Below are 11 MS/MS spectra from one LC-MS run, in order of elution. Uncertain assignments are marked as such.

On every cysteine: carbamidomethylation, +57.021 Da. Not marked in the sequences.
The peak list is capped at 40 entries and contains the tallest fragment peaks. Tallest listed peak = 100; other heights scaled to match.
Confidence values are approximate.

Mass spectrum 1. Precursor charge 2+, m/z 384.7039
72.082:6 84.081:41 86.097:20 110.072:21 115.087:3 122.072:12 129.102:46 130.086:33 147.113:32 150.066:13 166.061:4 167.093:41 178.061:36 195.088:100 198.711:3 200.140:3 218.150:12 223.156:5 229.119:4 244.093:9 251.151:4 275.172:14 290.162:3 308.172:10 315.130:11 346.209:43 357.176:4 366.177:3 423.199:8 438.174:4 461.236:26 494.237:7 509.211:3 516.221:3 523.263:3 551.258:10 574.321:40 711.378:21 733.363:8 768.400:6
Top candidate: NHELAGK
Match confidence: 15%
Runners-up: NHELGAK 15%; SYGRSAK 5%; other 65%
Assignments for the first candidate: y1 147.113 | y3 275.172 | b4 494.237 | y1-H2O 129.102 | y1-NH3 130.086 | precursor 768.400 | immonium K-NH3 84.081 | immonium L/I 86.097 | immonium H 110.072

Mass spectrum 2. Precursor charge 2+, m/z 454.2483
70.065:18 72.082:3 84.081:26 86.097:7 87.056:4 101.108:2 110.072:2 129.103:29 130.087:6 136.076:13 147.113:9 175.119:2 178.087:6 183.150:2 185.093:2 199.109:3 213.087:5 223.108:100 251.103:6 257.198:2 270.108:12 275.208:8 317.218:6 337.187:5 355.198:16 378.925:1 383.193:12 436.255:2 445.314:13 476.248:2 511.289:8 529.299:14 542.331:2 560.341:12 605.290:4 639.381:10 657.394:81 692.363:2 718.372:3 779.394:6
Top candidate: no reliable match

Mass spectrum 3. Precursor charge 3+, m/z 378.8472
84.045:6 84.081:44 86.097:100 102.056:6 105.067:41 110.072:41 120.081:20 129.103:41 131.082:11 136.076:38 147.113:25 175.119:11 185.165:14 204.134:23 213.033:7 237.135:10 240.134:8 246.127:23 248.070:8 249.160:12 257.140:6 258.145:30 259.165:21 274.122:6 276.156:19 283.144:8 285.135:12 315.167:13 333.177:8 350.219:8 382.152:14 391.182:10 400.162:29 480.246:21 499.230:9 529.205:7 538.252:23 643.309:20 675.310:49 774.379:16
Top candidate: SCLVHFDEK
Match confidence: 99%
Runners-up: nothing close
Assignments: y1 147.113 | y2 276.156 | y3 391.182 | y4 538.252 | y5 675.310 | y6 774.379 | b2 248.070 | y1-H2O 129.103 | y2-H2O 258.145 | internal VH 237.135 | internal CL-CO 246.127 | internal HF-CO 257.140 | internal CL 274.122 | internal HF 285.135 | internal LVH 350.219 | internal HFD 400.162 | internal VHFD 499.230 | internal HFDE 529.205 | immonium E-H2O 84.045 | immonium K-NH3 84.081 | immonium L/I 86.097 | immonium E 102.056 | immonium H 110.072 | immonium F 120.081

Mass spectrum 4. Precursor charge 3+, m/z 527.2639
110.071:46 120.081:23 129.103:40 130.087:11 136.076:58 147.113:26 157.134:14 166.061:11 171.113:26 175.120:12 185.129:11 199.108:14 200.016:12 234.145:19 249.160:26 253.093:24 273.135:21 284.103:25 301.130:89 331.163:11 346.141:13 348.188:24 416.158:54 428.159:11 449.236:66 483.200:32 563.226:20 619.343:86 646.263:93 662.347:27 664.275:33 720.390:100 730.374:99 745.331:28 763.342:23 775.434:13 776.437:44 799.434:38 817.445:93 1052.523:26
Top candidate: YHDFTVPTGITNSK
Match confidence: 99%
Runners-up: nothing close
Assignments: y1 147.113 | y2 234.145 | y3 348.188 | y4 449.236 | y6 619.343 | y7 720.390 | y8 817.445 | b2 301.130 | b3 416.158 | b4 563.226 | b5 664.275 | b6 763.342 | y1-H2O 129.103 | y1-NH3 130.087 | y3-NH3 331.163 | y8-H2O 799.434 | b5-H2O 646.263 | b6-H2O 745.331 | a2 273.135 | internal GI 171.113 | internal PT 199.108 | internal HD 253.093 | immonium H 110.071 | immonium F 120.081 | immonium Y 136.076

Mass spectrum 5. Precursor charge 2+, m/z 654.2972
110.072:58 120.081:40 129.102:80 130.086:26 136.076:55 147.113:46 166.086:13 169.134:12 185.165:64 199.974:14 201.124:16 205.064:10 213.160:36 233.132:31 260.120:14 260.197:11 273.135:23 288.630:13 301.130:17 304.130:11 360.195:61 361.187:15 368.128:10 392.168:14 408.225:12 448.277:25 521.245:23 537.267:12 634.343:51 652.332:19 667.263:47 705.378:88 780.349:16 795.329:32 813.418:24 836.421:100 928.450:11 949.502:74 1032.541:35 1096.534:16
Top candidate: HYFGMAGFSYK
Match confidence: 60%
Runners-up: other 40%
Assignments: y1 147.113 | b2 301.130 | y1-H2O 129.102 | y1-NH3 130.086 | a2 273.135 | immonium H 110.072 | immonium F 120.081 | immonium Y 136.076
Probable second peptide in the scan: LVM[+15.9949]LMAGETSIK, 2+, precursor 654.85. Ions: b2 213.160 | y2 260.197 | b3 360.195 | y4 448.277 | y6 634.343 | y7 705.378 | y8 836.421 | y9 949.502 | y10 1096.534

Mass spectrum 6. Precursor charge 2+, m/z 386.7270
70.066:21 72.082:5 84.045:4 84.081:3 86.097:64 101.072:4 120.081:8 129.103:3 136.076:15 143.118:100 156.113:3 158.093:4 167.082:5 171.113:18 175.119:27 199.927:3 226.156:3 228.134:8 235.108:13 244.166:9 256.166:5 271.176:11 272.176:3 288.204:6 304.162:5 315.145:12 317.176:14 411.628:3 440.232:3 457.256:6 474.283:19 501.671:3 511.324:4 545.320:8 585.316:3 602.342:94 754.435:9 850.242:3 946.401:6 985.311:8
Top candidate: GLGAWIR
Match confidence: 99%
Runners-up: nothing close
Assignments: y1 175.119 | y2 288.204 | y3 474.283 | y4 545.320 | y5 602.342 | b2 171.113 | b3 228.134 | y1-NH3 158.093 | y2-NH3 271.176 | y3-NH3 457.256 | y5-NH3 585.316 | a2 143.118 | internal GAW 315.145 | immonium L/I 86.097

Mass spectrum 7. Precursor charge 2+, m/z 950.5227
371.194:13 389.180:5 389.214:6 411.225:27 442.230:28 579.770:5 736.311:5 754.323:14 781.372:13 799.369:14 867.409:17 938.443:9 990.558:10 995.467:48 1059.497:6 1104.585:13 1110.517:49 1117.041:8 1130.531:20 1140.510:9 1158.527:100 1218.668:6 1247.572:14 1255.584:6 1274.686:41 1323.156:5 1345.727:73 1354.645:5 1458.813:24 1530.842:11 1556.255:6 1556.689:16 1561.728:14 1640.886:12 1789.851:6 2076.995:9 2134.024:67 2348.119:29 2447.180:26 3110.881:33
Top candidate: IEQAIAGIDTLEEELKK
Match confidence: 90%
Runners-up: nothing close
Assignments: y9 1104.585 | y11 1274.686 | y12 1345.727 | y13 1458.813 | b3 371.194 | b4 442.230 | y15-NH3 1640.886

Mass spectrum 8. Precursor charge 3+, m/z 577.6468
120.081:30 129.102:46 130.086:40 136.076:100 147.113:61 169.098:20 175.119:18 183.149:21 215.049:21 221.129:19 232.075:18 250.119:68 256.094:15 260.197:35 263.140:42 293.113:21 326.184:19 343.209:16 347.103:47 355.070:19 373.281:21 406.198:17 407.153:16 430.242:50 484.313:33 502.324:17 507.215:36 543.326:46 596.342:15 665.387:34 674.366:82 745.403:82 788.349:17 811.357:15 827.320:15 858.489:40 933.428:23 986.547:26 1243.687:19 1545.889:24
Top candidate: NYPLSAVQLAMISPAR
Match confidence: 99%
Runners-up: nothing close
Assignments: y1 175.119 | y3 343.209 | y4 430.242 | y5 543.326 | y6 674.366 | y8 858.489 | y12 1243.687 | y3-NH3 326.184 | a2 250.119 | internal PA 169.098 | internal PLSAVQ 596.342 | immonium Y 136.076

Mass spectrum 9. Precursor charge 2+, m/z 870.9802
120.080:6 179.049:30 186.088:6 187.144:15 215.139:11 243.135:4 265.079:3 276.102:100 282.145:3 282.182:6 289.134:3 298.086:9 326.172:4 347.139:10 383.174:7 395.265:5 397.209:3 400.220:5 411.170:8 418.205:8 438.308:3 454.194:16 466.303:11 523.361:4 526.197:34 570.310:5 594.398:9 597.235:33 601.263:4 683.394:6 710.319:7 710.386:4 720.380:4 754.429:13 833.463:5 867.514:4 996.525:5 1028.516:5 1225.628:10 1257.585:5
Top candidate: ALSQDAVLWIEASLPK
Match confidence: 60%
Runners-up: QIRENGGSIPGIRTDK 5%; other 35%
More than one peptide fits the precursor and some of the fragments.
Assignments for the first candidate: b4 400.220

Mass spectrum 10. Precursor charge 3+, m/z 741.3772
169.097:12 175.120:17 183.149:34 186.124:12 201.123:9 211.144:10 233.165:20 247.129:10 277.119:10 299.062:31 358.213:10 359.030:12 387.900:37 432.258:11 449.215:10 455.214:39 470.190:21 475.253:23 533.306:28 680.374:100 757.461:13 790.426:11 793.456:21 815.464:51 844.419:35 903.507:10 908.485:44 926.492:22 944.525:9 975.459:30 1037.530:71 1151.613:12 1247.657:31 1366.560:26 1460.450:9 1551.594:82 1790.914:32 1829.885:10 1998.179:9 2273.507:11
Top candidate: DDQKPFLMPIEDIFTISGR
Match confidence: 99%
Runners-up: nothing close
Assignments: y1 175.120 | y4 432.258 | y5 533.306 | y6 680.374 | y7 793.456 | y8 908.485 | y9 1037.530 | y11 1247.657 | b7 844.419 | b8 975.459 | b4-NH3 470.190 | internal PI-CO 183.149 | internal IS 201.123 | internal PI 211.144 | internal PFL 358.213 | internal PIED 455.214

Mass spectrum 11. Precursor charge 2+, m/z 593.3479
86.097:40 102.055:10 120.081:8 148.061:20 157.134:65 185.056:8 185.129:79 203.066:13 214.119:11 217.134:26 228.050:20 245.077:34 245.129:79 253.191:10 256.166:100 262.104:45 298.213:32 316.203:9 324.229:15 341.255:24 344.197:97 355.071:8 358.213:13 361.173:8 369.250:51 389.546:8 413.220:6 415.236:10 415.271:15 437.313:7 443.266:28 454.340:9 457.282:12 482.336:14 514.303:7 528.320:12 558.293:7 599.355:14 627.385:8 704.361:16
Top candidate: ALALLPFVVNE
Match confidence: 99%
Runners-up: nothing close
Assignments: y1 148.061 | y2 262.104 | y3 361.173 | y6 704.361 | b2 185.129 | b3 256.166 | b4 369.250 | b5 482.336 | y2-NH3 245.077 | a2 157.134 | a4 341.255 | a5 454.340 | internal VN 214.119 | internal PF-CO 217.134 | internal PF 245.129 | internal LAL 298.213 | internal LLP 324.229 | internal PFV 344.197 | internal LPF 358.213 | internal PFVV 443.266 | internal LPFV 457.282 | immonium L/I 86.097 | immonium E 102.055 | immonium F 120.081

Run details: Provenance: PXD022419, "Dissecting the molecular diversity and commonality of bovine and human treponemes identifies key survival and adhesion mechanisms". Experimental condition: organism: Treponema phagedenis; material: cell pellet. Proteins were subjected to digestion with trypsin. The experiment used Q Exactive as its mass spectrometer.